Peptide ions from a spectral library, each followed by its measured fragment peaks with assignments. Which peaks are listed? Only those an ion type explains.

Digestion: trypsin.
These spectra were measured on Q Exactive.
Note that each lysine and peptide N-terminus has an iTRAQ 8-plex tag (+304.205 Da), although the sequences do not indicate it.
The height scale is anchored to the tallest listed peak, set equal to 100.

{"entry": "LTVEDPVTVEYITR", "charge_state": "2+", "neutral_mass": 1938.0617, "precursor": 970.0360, "ions": {"136.075": [7, "imm. Y"],"175.119": [15, "y1"],"201.123": [2, "internal TV"],"259.140": [3, "y2-17"],"276.165": [3, "y2"],"305.209": [14, "cleaved tag"],"390.299": [8, "a1"],"418.293": [38, "b1"],"501.335": [12, "b2-18"],"519.341": [13, "b2"],"526.285": [2, "internal PVTVE"],"552.307": [13, "y4"],"618.408": [3, "b3"],"747.447": [7, "b4"],"862.475": [23, "b5"],"881.470": [7, "y7"],"1077.590": [100, "y9"],"1192.603": [9, "y10"],"1321.648": [10, "y11"],"1420.717": [9, "y12"],"1521.772": [18, "y13"]}}
Confidence: very strong, 99%

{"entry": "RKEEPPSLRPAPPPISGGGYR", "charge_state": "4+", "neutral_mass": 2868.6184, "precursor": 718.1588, "ions": {"112.087": [16, "imm. R-17"],"136.076": [49, "imm. Y"],"175.119": [55, "y1"],"305.211": [15, "cleaved tag"],"452.237": [33, "y9^2"],"500.766": [35, "y10^2"],"511.829": [26, "b3^2"],"568.010": [39, "b9^3"],"576.349": [82, "b4^2"],"596.276": [33, "y6"],"624.033": [30, "b11^3"],"656.401": [27, "b12^3"],"688.741": [29, "b13^3"],"708.414": [17, "b7-17^2"],"713.658": [16, "p-18^4"],"713.902": [64, "p-17^4"],"714.157": [63, "p-17^4 M+1"],"758.788": [15, "b15^3"],"806.415": [44, "y8"],"811.447": [20, "y16^2"],"842.997": [24, "b9-17^2"],"844.813": [22, "b19^3"],"859.970": [100, "y17^2"],"903.481": [51, "y9"],"924.485": [18, "y18^2"],"927.046": [17, "b11-17^2"],"927.550": [23, "b11-17^2 M+1"],"989.019": [14, "y19^2"],"1000.522": [51, "y10"],"1168.609": [61, "y12"]}}
Confidence: very strong, 99%

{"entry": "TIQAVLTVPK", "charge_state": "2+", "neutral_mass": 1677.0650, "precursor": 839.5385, "ions": {"101.072": [8, "imm. Q"],"406.258": [24, "b1"],"451.315": [31, "y1"],"491.352": [5, "a2"],"501.335": [5, "b2-18"],"519.342": [18, "b2"],"548.369": [100, "y2"],"647.399": [32, "b3"],"718.438": [29, "b4"],"748.486": [8, "y4"],"817.508": [28, "b5"],"861.573": [10, "y5"],"930.592": [15, "b6"],"960.641": [7, "y6"],"1013.627": [22, "b7-18"],"1031.651": [14, "b7"],"1112.706": [18, "b8-18"]}}
Confidence: very strong, 99%